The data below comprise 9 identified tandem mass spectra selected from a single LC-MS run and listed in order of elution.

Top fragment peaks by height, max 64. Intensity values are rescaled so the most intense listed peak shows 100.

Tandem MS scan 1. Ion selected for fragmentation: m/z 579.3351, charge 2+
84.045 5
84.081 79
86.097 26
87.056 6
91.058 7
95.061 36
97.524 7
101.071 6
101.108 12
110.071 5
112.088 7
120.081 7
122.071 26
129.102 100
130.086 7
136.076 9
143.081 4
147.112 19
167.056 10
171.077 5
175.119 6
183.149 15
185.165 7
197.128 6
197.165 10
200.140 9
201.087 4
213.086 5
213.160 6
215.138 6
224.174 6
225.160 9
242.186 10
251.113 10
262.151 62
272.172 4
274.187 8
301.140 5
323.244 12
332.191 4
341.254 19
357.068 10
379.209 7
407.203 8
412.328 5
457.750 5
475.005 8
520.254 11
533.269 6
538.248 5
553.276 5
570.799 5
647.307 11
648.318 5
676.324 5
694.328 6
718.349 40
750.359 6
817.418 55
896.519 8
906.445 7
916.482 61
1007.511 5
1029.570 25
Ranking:
#1 KLVVANVGDSR, very strong, 98%
Calculated monoisotopic mass: 1156.6564 Da
Cleavages seen: 8 of 10
Residues whose order the peaks leave open: V7-D9
Ion assignments:
84.045 5 ?
84.081 79 K-NH3 immonium
86.097 26 L/I immonium
87.056 6 N immonium
91.058 7 ?
95.061 36 ?
97.524 7 ?
101.071 6 ?
101.108 12 a1
110.071 5 ?
112.088 7 R-NH3 immonium
120.081 7 ?
122.071 26 ?
129.102 100 ?
130.086 7 ?
136.076 9 ?
143.081 4 ?
147.112 19 ?
167.056 10 ?
171.077 5 ?
175.119 6 y1
183.149 15 ?
185.165 7 internal LV-CO
197.128 6 ?
197.165 10 ?
200.140 9 ?
201.087 4 ?
213.086 5 ?
213.160 6 internal LV
215.138 6 ?
224.174 6 b2-H2O
225.160 9 b2-NH3
242.186 10 b2
251.113 10 ?
262.151 62 y2
272.172 4 ?
274.187 8 ?
301.140 5 ?
323.244 12 b3-H2O
332.191 4 ?
341.254 19 b3
357.068 10 ?
379.209 7 ?
407.203 8 ?
412.328 5 ?
457.750 5 ?
475.005 8 ?
520.254 11 ?
533.269 6 y5
538.248 5 ?
553.276 5 ?
570.799 5 ?
647.307 11 y6
648.318 5 ?
676.324 5 ?
694.328 6 ?
718.349 40 y7
750.359 6 ?
817.418 55 y8
896.519 8 b9
906.445 7 ?
916.482 61 y9
1007.511 5 ?
1029.570 25 y10

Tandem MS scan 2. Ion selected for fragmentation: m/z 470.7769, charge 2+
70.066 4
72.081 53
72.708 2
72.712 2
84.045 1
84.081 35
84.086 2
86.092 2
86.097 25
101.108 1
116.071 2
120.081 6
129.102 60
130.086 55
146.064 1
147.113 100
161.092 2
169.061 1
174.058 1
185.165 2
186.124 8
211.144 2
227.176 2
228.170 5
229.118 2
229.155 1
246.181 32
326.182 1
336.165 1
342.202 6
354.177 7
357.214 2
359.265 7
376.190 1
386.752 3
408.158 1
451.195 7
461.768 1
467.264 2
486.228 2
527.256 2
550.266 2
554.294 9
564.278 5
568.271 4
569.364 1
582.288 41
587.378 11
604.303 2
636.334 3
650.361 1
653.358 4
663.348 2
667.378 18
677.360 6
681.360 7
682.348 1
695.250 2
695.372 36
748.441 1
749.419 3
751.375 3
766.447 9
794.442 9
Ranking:
#1 [Gln->pyro-Glu]-QGGKDILVK, very strong, 99%
Calculated monoisotopic mass: 939.5389 Da
Cleavages seen: 5 of 8
Residues whose order the peaks leave open: Q1-G2, G3-K4, D5-I6
Ion assignments:
70.066 4 ?
72.081 53 V immonium
72.708 2 ?
72.712 2 ?
84.045 1 a1
84.081 35 K-NH3 immonium
84.086 2 ?
86.092 2 ?
86.097 25 L/I immonium
101.108 1 K immonium
116.071 2 ?
120.081 6 ?
129.102 60 y1-H2O
130.086 55 y1-NH3
146.064 1 ?
147.113 100 y1
161.092 2 ?
169.061 1 b2
174.058 1 ?
185.165 2 ?
186.124 8 internal GK
211.144 2 ?
227.176 2 internal IL
228.170 5 y2-H2O
229.118 2 internal DI
229.155 1 y2-NH3
246.181 32 y2
326.182 1 a4
336.165 1 b4-H2O
342.202 6 internal DIL
354.177 7 b4
357.214 2 internal KDI
359.265 7 y3
376.190 1 ?
386.752 3 y7 2+
408.158 1 ?
451.195 7 b5-H2O
461.768 1 prec-H2O 2+
467.264 2 ?
486.228 2 ?
527.256 2 ?
550.266 2 ?
554.294 9 a6
564.278 5 b6-H2O
568.271 4 ?
569.364 1 y5-H2O
582.288 41 b6
587.378 11 y5
604.303 2 ?
636.334 3 ?
650.361 1 ?
653.358 4 ?
663.348 2 ?
667.378 18 a7
677.360 6 b7-H2O
681.360 7 ?
682.348 1 ?
695.250 2 ?
695.372 36 b7
748.441 1 ?
749.419 3 ?
751.375 3 ?
766.447 9 a8
794.442 9 b8

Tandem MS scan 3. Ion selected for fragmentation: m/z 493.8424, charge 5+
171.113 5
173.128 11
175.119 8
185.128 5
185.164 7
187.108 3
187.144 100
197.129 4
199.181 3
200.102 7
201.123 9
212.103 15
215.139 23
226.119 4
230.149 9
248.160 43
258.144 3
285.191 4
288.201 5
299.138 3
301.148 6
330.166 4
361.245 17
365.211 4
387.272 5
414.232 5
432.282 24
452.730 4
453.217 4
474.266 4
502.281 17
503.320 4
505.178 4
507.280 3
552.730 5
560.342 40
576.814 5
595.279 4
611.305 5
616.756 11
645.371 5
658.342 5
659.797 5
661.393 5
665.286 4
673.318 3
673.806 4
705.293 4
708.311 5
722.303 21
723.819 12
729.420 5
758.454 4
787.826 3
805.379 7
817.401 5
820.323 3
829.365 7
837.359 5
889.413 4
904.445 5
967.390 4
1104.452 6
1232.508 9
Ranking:
#1 TLDTVHHDDFHQPNFTGAAITK, very strong, 99%
Calculated monoisotopic mass: 2464.1771 Da
Cleavages seen: 11 of 21
Residues whose order the peaks leave open: T1-L2, T4-H11, P13-N14, T21-K22
Ion assignments:
171.113 5 ?
173.128 11 internal TV-CO
175.119 8 ?
185.128 5 internal AI
185.164 7 ?
187.108 3 ?
187.144 100 a2
197.129 4 b2-H2O
199.181 3 ?
200.102 7 internal GAA
201.123 9 internal TV
212.103 15 internal PN
215.139 23 b2
226.119 4 internal QP
230.149 9 y2-H2O
248.160 43 y2
258.144 3 ?
285.191 4 ?
288.201 5 ?
299.138 3 ?
301.148 6 internal TGAA
330.166 4 b3
361.245 17 y3
365.211 4 ?
387.272 5 ?
414.232 5 ?
432.282 24 y4
452.730 4 ?
453.217 4 ?
474.266 4 ?
502.281 17 ?
503.320 4 y5
505.178 4 internal HHDD
507.280 3 ?
552.730 5 ?
560.342 40 y6
576.814 5 ?
595.279 4 ?
611.305 5 ?
616.756 11 ?
645.371 5 ?
658.342 5 ?
659.797 5 b11 2+
661.393 5 y7
665.286 4 ?
673.318 3 ?
673.806 4 ?
705.293 4 ?
708.311 5 ?
722.303 21 ?
723.819 12 b12 2+
729.420 5 ?
758.454 4 ?
787.826 3 ?
805.379 7 ?
817.401 5 ?
820.323 3 ?
829.365 7 b14 2+
837.359 5 ?
889.413 4 ?
904.445 5 ?
967.390 4 ?
1104.452 6 ?
1232.508 9 ?

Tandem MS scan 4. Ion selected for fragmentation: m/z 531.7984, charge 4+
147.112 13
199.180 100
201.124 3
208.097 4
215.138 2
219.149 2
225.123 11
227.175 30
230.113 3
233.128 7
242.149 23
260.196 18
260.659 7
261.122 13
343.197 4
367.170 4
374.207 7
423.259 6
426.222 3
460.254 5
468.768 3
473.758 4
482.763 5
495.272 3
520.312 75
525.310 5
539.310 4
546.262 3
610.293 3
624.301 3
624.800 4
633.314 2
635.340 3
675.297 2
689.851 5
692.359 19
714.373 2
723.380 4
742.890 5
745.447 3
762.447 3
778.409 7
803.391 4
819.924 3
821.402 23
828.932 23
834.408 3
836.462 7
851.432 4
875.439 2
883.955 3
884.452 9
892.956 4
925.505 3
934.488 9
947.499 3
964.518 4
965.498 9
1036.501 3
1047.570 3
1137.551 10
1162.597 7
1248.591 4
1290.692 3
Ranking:
#1 LILQTAGHKDLLEGDPYLK, very strong, 99%
Calculated monoisotopic mass: 2123.1627 Da
Cleavages seen: 17 of 18
Residues whose order the peaks leave open: none
Ion assignments:
147.112 13 y1
199.180 100 a2
201.124 3 ?
208.097 4 ?
215.138 2 ?
219.149 2 ?
225.123 11 ?
227.175 30 b2
230.113 3 internal QT
233.128 7 internal PY-CO
242.149 23 internal LQ
260.196 18 y2
260.659 7 y4 2+
261.122 13 internal PY
343.197 4 internal LQT
367.170 4 internal TAGH
374.207 7 internal PYL
423.259 6 y3
426.222 3 ?
460.254 5 ?
468.768 3 ?
473.758 4 ?
482.763 5 ?
495.272 3 ?
520.312 75 y4
525.310 5 ?
539.310 4 b10 2+
546.262 3 ?
610.293 3 ?
624.301 3 ?
624.800 4 ?
633.314 2 ?
635.340 3 y5
675.297 2 ?
689.851 5 ?
692.359 19 y6
714.373 2 y12 2+
723.380 4 ?
742.890 5 y13 2+
745.447 3 ?
762.447 3 ?
778.409 7 y14 2+
803.391 4 y7-H2O
819.924 3 y15-H2O 2+
821.402 23 y7
828.932 23 y15 2+
834.408 3 ?
836.462 7 ?
851.432 4 ?
875.439 2 ?
883.955 3 y16-H2O 2+
884.452 9 y16-NH3 2+
892.956 4 y16 2+
925.505 3 ?
934.488 9 y8
947.499 3 ?
964.518 4 ?
965.498 9 ?
1036.501 3 ?
1047.570 3 y9
1137.551 10 ?
1162.597 7 y10
1248.591 4 ?
1290.692 3 y11

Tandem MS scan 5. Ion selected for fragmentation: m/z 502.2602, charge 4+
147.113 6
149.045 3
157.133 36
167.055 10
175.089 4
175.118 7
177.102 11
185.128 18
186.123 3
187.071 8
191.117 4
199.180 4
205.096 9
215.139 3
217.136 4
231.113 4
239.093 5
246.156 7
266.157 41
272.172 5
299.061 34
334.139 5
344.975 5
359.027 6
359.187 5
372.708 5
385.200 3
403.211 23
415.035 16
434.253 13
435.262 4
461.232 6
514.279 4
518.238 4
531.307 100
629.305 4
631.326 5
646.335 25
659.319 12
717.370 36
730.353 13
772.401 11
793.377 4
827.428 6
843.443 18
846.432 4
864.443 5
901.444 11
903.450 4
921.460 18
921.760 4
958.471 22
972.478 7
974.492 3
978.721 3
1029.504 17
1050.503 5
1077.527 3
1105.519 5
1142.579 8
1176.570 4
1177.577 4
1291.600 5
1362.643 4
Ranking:
#1 LAMIREELEGFADPMRK, very strong, 99%
Calculated monoisotopic mass: 2005.0125 Da
Cleavages seen: 10 of 16
Residues whose order the peaks leave open: L1-A2, M3-E7, M15-R16
Ion assignments:
147.113 6 y1
149.045 3 ?
157.133 36 a2
167.055 10 ?
175.089 4 ?
175.118 7 ?
177.102 11 internal GF-CO
185.128 18 b2
186.123 3 ?
187.071 8 internal EG
191.117 4 ?
199.180 4 ?
205.096 9 internal GF
215.139 3 ?
217.136 4 ?
231.113 4 ?
239.093 5 ?
246.156 7 ?
266.157 41 y4 2+
272.172 5 ?
299.061 34 ?
334.139 5 internal EGF
344.975 5 ?
359.027 6 ?
359.187 5 y6 2+
372.708 5 ?
385.200 3 internal PMR
403.211 23 ?
415.035 16 ?
434.253 13 y3
435.262 4 ?
461.232 6 y8 2+
514.279 4 y4-NH3
518.238 4 ?
531.307 100 y4
629.305 4 y5-NH3
631.326 5 ?
646.335 25 y5
659.319 12 ?
717.370 36 y6
730.353 13 ?
772.401 11 ?
793.377 4 ?
827.428 6 ?
843.443 18 b7
846.432 4 y7-H2O
864.443 5 y7
901.444 11 ?
903.450 4 y8-H2O
921.460 18 y8
921.760 4 ?
958.471 22 ?
972.478 7 ?
974.492 3 ?
978.721 3 ?
1029.504 17 ?
1050.503 5 y9
1077.527 3 ?
1105.519 5 ?
1142.579 8 b10
1176.570 4 ?
1177.577 4 ?
1291.600 5 ?
1362.643 4 ?

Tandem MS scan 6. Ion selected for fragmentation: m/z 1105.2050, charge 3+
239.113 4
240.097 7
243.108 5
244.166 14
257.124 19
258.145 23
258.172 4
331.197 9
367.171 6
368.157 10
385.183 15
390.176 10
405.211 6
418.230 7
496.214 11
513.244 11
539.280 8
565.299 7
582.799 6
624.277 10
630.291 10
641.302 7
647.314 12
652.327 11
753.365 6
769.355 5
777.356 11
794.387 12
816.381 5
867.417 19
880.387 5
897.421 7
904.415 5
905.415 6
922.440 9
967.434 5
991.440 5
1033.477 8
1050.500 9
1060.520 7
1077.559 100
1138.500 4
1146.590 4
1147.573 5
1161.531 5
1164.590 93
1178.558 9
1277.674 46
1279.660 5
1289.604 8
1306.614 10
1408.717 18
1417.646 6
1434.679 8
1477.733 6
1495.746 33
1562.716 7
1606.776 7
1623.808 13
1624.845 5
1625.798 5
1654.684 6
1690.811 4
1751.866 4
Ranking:
#1 SAVFNQFQQQQQQQQSMLSPINTSFSSPK, very strong, 99%
Calculated monoisotopic mass: 3312.5833 Da
Cleavages seen: 22 of 28
Species: Arabidopsis thaliana
Residues whose order the peaks leave open: S1-V3, N5-Q6, P20-I21, N22-T23, P28-K29
Ion assignments:
239.113 4 ?
240.097 7 ?
243.108 5 internal NQ
244.166 14 y2
257.124 19 internal QQ
258.145 23 b3
258.172 4 ?
331.197 9 y3
367.171 6 ?
368.157 10 ?
385.183 15 internal QQQ
390.176 10 internal FNQ
405.211 6 b4
418.230 7 y4
496.214 11 ?
513.244 11 internal QQQQ
539.280 8 y10 2+
565.299 7 y5
582.799 6 y11 2+
624.277 10 ?
630.291 10 b6-NH3
641.302 7 ?
647.314 12 b6
652.327 11 y6
753.365 6 ?
769.355 5 ?
777.356 11 b7-NH3
794.387 12 b7
816.381 5 ?
867.417 19 y8
880.387 5 ?
897.421 7 ?
904.415 5 ?
905.415 6 b8-NH3
922.440 9 b8
967.434 5 ?
991.440 5 ?
1033.477 8 b9-NH3
1050.500 9 b9
1060.520 7 y10-NH3
1077.559 100 y10
1138.500 4 ?
1146.590 4 y11-H2O
1147.573 5 y11-NH3
1161.531 5 b10-NH3
1164.590 93 y11
1178.558 9 b10
1277.674 46 y12
1279.660 5 ?
1289.604 8 b11-NH3
1306.614 10 b11
1408.717 18 y13
1417.646 6 b12-NH3
1434.679 8 b12
1477.733 6 y14-H2O
1495.746 33 y14
1562.716 7 b13
1606.776 7 y15-NH3
1623.808 13 y15
1624.845 5 ?
1625.798 5 ?
1654.684 6 ?
1690.811 4 b14
1751.866 4 y16

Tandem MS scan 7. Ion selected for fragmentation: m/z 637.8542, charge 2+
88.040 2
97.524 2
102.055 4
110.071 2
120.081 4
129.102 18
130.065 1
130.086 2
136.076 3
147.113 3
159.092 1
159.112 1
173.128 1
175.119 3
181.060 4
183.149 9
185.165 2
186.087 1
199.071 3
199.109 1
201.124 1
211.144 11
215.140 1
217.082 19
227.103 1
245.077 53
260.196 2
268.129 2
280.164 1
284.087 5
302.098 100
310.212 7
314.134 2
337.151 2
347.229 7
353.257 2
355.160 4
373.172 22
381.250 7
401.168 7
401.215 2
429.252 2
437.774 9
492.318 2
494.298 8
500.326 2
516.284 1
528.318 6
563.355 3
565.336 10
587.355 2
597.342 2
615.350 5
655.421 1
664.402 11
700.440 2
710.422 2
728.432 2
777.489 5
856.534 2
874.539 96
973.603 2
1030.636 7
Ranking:
#1 DEGVPLVAFSLK, very strong, 99%
Calculated monoisotopic mass: 1273.6918 Da
Cleavages seen: 10 of 11
Residues whose order the peaks leave open: D1-E2
Ion assignments:
88.040 2 a1
97.524 2 ?
102.055 4 E immonium
110.071 2 ?
120.081 4 F immonium
129.102 18 y1-H2O
130.065 1 ?
130.086 2 y1-NH3
136.076 3 ?
147.113 3 y1
159.092 1 ?
159.112 1 ?
173.128 1 internal SL-CO
175.119 3 ?
181.060 4 ?
183.149 9 internal PL-CO
185.165 2 ?
186.087 1 ?
199.071 3 ?
199.109 1 ?
201.124 1 internal SL
211.144 11 internal PL
215.140 1 ?
217.082 19 a2
227.103 1 ?
245.077 53 b2
260.196 2 y2
268.129 2 ?
280.164 1 ?
284.087 5 b3-H2O
302.098 100 b3
310.212 7 internal VPL
314.134 2 ?
337.151 2 ?
347.229 7 y3
353.257 2 ?
355.160 4 ?
373.172 22 a4
381.250 7 internal PLVA
401.168 7 b4
401.215 2 ?
429.252 2 ?
437.774 9 y8 2+
492.318 2 ?
494.298 8 y4
500.326 2 ?
516.284 1 ?
528.318 6 internal PLVAF
563.355 3 ?
565.336 10 y5
587.355 2 ?
597.342 2 ?
615.350 5 internal PLVAFS
655.421 1 ?
664.402 11 y6
700.440 2 ?
710.422 2 ?
728.432 2 ?
777.489 5 y7
856.534 2 y8-H2O
874.539 96 y8
973.603 2 y9
1030.636 7 y10

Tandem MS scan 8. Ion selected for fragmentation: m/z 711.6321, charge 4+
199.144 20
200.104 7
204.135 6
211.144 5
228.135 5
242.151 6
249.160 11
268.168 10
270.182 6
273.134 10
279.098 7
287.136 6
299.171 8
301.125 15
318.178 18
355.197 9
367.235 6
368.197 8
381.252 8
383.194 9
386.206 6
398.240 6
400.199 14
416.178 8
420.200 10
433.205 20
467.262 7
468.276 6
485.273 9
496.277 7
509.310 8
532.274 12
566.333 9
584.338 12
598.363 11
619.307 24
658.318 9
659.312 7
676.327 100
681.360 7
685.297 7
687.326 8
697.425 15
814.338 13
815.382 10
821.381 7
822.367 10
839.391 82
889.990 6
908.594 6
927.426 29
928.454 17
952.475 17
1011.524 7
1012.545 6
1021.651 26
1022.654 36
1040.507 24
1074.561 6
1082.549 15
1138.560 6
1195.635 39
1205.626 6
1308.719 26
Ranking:
#1 VVAQSVLPGILQGDKSDALLYGSVDNGK, very strong, 99%
Calculated monoisotopic mass: 2842.5076 Da
Cleavages seen: 15 of 27
Residues whose order the peaks leave open: P8-A18, G27-K28
Ion assignments:
199.144 20 b2
200.104 7 internal AQ
204.135 6 y2
211.144 5 internal LP
228.135 5 ?
242.151 6 internal LQ
249.160 11 ?
268.168 10 internal LPG
270.182 6 b3
273.134 10 ?
279.098 7 ?
287.136 6 internal AQS
299.171 8 internal VAQ
301.125 15 ?
318.178 18 y3
355.197 9 ?
367.235 6 internal VLPG
368.197 8 ?
381.252 8 internal LPGI
383.194 9 ?
386.206 6 internal VAQS
398.240 6 b4
400.199 14 ?
416.178 8 y4-NH3
420.200 10 y8 2+
433.205 20 y4
467.262 7 b5-H2O
468.276 6 ?
485.273 9 b5
496.277 7 ?
509.310 8 internal PGILQ
532.274 12 y5
566.333 9 b6-H2O
584.338 12 b6
598.363 11 ?
619.307 24 y6
658.318 9 y7-H2O
659.312 7 ?
676.327 100 y7
681.360 7 ?
685.297 7 ?
687.326 8 ?
697.425 15 b7
814.338 13 ?
815.382 10 ?
821.381 7 y8-H2O
822.367 10 y8-NH3
839.391 82 y8
889.990 6 b18 2+
908.594 6 ?
927.426 29 ?
928.454 17 ?
952.475 17 y9
1011.524 7 ?
1012.545 6 ?
1021.651 26 ?
1022.654 36 ?
1040.507 24 ?
1074.561 6 ?
1082.549 15 ?
1138.560 6 ?
1195.635 39 ?
1205.626 6 ?
1308.719 26 ?

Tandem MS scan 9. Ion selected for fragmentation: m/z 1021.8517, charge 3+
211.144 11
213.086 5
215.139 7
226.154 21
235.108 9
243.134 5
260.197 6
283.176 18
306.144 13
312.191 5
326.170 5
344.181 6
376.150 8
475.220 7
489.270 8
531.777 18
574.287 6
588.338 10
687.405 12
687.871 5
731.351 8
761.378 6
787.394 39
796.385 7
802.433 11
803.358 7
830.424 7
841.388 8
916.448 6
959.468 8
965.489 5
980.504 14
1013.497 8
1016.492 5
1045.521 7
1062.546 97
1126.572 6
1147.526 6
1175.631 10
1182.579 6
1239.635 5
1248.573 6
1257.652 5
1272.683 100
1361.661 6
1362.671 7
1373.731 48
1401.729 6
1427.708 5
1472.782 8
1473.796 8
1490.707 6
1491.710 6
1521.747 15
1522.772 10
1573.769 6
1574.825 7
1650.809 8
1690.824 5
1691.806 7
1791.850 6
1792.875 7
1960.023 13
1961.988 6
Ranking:
#1 GPKPGFM[Oxidation]VEGMTLETVTPIPYDVVNDLK, very strong, 99%
Calculated monoisotopic mass: 3062.5344 Da
Cleavages seen: 20 of 27
Residues whose order the peaks leave open: G1-K3, P4-M7, N25-D26, L27-K28
Ion assignments:
211.144 11 internal PI
213.086 5 ?
215.139 7 internal TL
226.154 21 internal PK
235.108 9 ?
243.134 5 internal LE
260.197 6 y2
283.176 18 b3
306.144 13 ?
312.191 5 internal TPI
326.170 5 internal TLE-H2O
344.181 6 internal TLE
376.150 8 internal PYD
475.220 7 internal MTLE
489.270 8 y4
531.777 18 y9 2+
574.287 6 internal PYDVV
588.338 10 y5
687.405 12 y6
687.871 5 ?
731.351 8 b7
761.378 6 ?
787.394 39 ?
796.385 7 b15 2+
802.433 11 y7
803.358 7 ?
830.424 7 b8
841.388 8 ?
916.448 6 ?
959.468 8 b9
965.489 5 y8
980.504 14 ?
1013.497 8 ?
1016.492 5 b10
1045.521 7 y9-NH3
1062.546 97 y9
1126.572 6 ?
1147.526 6 b11
1175.631 10 y10
1182.579 6 ?
1239.635 5 ?
1248.573 6 b12
1257.652 5 ?
1272.683 100 y11
1361.661 6 b13
1362.671 7 b13 isotope
1373.731 48 y12
1401.729 6 ?
1427.708 5 ?
1472.782 8 y13
1473.796 8 y13 isotope
1490.707 6 b14
1491.710 6 b14 isotope
1521.747 15 ?
1522.772 10 ?
1573.769 6 ?
1574.825 7 ?
1650.809 8 ?
1690.824 5 b16
1691.806 7 ?
1791.850 6 b17
1792.875 7 ?
1960.023 13 ?
1961.988 6 ?

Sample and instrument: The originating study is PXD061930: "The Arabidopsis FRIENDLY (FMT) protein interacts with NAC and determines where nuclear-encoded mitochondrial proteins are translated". organism=Arabidopsis thaliana. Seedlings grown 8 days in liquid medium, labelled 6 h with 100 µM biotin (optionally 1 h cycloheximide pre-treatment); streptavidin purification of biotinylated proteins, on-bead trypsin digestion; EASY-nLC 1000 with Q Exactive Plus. The digest was prepared with trypsin. For these measurements the instrument was Q Exactive Plus.